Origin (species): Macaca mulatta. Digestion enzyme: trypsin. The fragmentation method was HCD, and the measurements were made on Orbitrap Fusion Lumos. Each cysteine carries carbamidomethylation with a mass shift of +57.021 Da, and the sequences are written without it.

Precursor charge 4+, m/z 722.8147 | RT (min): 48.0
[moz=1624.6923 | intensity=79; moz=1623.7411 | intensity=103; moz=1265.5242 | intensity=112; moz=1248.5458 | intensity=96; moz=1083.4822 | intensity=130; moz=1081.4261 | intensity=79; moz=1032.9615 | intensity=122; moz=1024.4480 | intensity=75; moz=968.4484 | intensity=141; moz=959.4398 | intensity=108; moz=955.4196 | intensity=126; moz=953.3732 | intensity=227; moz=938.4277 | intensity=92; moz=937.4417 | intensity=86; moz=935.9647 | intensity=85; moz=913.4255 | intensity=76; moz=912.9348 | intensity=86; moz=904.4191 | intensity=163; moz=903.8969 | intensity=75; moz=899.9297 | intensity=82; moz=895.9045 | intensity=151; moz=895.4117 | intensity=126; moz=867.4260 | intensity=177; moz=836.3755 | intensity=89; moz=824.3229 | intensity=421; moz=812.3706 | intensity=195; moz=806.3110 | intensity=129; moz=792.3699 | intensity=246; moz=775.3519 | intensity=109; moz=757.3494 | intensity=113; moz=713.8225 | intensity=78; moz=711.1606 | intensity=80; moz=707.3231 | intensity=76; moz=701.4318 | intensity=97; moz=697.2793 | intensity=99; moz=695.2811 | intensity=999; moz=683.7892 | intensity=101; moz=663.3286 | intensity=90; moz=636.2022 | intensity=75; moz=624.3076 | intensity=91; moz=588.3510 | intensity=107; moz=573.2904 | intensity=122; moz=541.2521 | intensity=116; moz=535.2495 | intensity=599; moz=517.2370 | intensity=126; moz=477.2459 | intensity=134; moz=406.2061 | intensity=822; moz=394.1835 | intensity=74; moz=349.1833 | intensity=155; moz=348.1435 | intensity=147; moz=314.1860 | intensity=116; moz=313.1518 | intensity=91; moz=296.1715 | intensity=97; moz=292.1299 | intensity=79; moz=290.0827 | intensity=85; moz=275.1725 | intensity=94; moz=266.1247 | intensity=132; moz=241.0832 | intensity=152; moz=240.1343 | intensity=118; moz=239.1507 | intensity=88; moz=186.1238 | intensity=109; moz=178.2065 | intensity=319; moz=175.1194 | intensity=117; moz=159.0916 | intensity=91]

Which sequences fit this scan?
{"GKQYWEYQFQHQPSQEECEGSSR": "99%"}

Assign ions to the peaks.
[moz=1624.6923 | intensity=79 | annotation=?; moz=1623.7411 | intensity=103 | annotation=b12; moz=1265.5242 | intensity=112 | annotation=y11; moz=1248.5458 | intensity=96 | annotation=?; moz=1083.4822 | intensity=130 | annotation=b8; moz=1081.4261 | intensity=79 | annotation=y9; moz=1032.9615 | intensity=122 | annotation=b16²⁺; moz=1024.4480 | intensity=75 | annotation=b16-NH3²⁺; moz=968.4484 | intensity=141 | annotation=b15²⁺; moz=959.4398 | intensity=108 | annotation=b15-H2O²⁺; moz=955.4196 | intensity=126 | annotation=b7; moz=953.3732 | intensity=227 | annotation=y8; moz=938.4277 | intensity=92 | annotation=?; moz=937.4417 | intensity=86 | annotation=?; moz=935.9647 | intensity=85 | annotation=?; moz=913.4255 | intensity=76 | annotation=?; moz=912.9348 | intensity=86 | annotation=?; moz=904.4191 | intensity=163 | annotation=b14²⁺; moz=903.8969 | intensity=75 | annotation=?; moz=899.9297 | intensity=82 | annotation=?; moz=895.9045 | intensity=151 | annotation=b14-NH3²⁺; moz=895.4117 | intensity=126 | annotation=b14-H2O²⁺; moz=867.4260 | intensity=177 | annotation=?; moz=836.3755 | intensity=89 | annotation=?; moz=824.3229 | intensity=421 | annotation=y7; moz=812.3706 | intensity=195 | annotation=b12²⁺; moz=806.3110 | intensity=129 | annotation=y7-H2O; moz=792.3699 | intensity=246 | annotation=b6; moz=775.3519 | intensity=109 | annotation=b6-NH3; moz=757.3494 | intensity=113 | annotation=?; moz=713.8225 | intensity=78 | annotation=?; moz=711.1606 | intensity=80 | annotation=?; moz=707.3231 | intensity=76 | annotation=?; moz=701.4318 | intensity=97 | annotation=?; moz=697.2793 | intensity=99 | annotation=y12²⁺; moz=695.2811 | intensity=999 | annotation=y6; moz=683.7892 | intensity=101 | annotation=?; moz=663.3286 | intensity=90 | annotation=b5; moz=636.2022 | intensity=75 | annotation=?; moz=624.3076 | intensity=91 | annotation=?; moz=588.3510 | intensity=107 | annotation=?; moz=573.2904 | intensity=122 | annotation=?; moz=541.2521 | intensity=116 | annotation=int QFQH; moz=535.2495 | intensity=599 | annotation=y5; moz=517.2370 | intensity=126 | annotation=y5-H2O; moz=477.2459 | intensity=134 | annotation=b4; moz=406.2061 | intensity=822 | annotation=y4; moz=394.1835 | intensity=74 | annotation=int QHQ; moz=349.1833 | intensity=155 | annotation=y3; moz=348.1435 | intensity=147 | annotation=y6²⁺; moz=314.1860 | intensity=116 | annotation=b3; moz=313.1518 | intensity=91 | annotation=int QPS; moz=296.1715 | intensity=97 | annotation=b3-H2O; moz=292.1299 | intensity=79 | annotation=int QY; moz=290.0827 | intensity=85 | annotation=int EC; moz=275.1725 | intensity=94 | annotation=?; moz=266.1247 | intensity=132 | annotation=int QH; moz=241.0832 | intensity=152 | annotation=?; moz=240.1343 | intensity=118 | annotation=?; moz=239.1507 | intensity=88 | annotation=?; moz=186.1238 | intensity=109 | annotation=b2; moz=178.2065 | intensity=319 | annotation=?; moz=175.1194 | intensity=117 | annotation=y1; moz=159.0916 | intensity=91 | annotation=imm(W)]